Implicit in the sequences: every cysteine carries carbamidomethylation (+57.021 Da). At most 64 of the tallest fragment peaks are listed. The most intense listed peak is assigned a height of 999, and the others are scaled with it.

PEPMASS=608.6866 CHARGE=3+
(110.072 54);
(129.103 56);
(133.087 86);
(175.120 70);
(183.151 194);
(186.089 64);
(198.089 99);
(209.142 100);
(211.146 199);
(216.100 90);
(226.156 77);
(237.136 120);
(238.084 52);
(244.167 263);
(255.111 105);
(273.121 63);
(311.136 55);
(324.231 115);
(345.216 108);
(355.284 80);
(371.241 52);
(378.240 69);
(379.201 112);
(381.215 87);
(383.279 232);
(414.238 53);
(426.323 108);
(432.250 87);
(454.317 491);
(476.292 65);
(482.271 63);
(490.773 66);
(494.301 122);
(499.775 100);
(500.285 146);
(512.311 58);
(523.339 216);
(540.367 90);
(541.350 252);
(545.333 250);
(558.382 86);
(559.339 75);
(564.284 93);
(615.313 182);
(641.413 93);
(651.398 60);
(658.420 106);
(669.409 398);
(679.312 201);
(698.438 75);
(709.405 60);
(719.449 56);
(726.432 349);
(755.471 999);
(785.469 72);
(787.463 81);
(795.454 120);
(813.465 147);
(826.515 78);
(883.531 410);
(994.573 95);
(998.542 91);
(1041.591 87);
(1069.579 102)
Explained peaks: y2 244.17; y3 345.22; y4 432.25; y5 545.33; y6 658.42; y7 755.47; y7++ 378.24; y8 826.52; y9 883.53; b3 383.28; b4 454.32; b5 541.35; b6 669.41; b7 726.43; b8 813.47; b10 998.54; b10++ 499.78; b11 1069.58; y1-H2O 129.10; y2-H2O 226.16; y4-H2O 414.24; y10-NH3 994.57; b5-H2O 523.34; b6-H2O 651.40; b7-NH3 709.41; b8-H2O 795.45; b10-H2O++ 490.77; a3 355.28; a4 426.32; a6 641.41; a7 698.44; a8 785.47; a11 1041.59; int(PL-CO) 183.15; int(QG) 186.09; int(SQ-H2O) 198.09; int(PL) 211.15; int(SQ) 216.10; int(SQG-H2O) 255.11; int(SQG) 273.12; int(PLL) 324.23; int(PLLST) 512.31
Top hit: RLLASQGSQGAPLLSTPK
Confidence: 99%
PTMs: none; Chemical formula: C79H138N24O25; Explained intensity: 77%; Cleavages seen: 14 of 17; Protein: Kinesin-like protein KIF22 (KIF22, Q14807); Location: 448-465; Taxon: Homo sapiens; Stretches of unproven order: R1-L3, P17-K18

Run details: Organism of origin: Homo sapiens. Fragmentation technique: HCD.